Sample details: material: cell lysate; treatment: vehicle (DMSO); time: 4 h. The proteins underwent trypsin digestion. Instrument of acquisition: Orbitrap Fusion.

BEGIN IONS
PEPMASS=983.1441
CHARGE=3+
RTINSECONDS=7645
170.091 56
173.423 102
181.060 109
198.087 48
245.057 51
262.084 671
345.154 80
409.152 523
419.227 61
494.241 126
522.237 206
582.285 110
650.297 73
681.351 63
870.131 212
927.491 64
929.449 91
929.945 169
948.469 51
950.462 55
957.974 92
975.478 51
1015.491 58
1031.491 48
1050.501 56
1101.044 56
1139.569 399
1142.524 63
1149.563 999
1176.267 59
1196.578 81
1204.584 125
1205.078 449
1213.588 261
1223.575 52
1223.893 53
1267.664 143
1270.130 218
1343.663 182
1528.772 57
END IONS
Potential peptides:
1) NM[+15.9949]FIQPTAEELENFKPDFVVYNASK | 99%
Modifications: oxidation on M2
Molecular formula: C134H199N31O42S
Calculated mass: 2946.4110 Da
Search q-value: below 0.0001
Protein match: Phosphoenolpyruvate carboxykinase (ATP) (pckA, A0A3E2VHP9)
Position in protein: 143-167
Protein's organism: Enterocloster citroniae
Precursor neutral mass: 2946.410 Da
Assignments:
y4: 419.227
y5: 582.285
y6: 681.351
y8: 927.491
y10: 1139.569
y11: 1267.664
y13: 1528.772
y16++: 950.462
y18++: 1050.501
y19++: 1101.044
y20++: 1149.563
y21++: 1213.588
y22++: 1270.130
y23++: 1343.663
b2: 262.084
b3: 409.152
b4: 522.237
b5: 650.297
y21-H2O++: 1204.584
y21-NH3++: 1205.078
b2-CH4SO: 198.087
b2-NH3: 245.057
b3-CH4SO: 345.154
a4: 494.241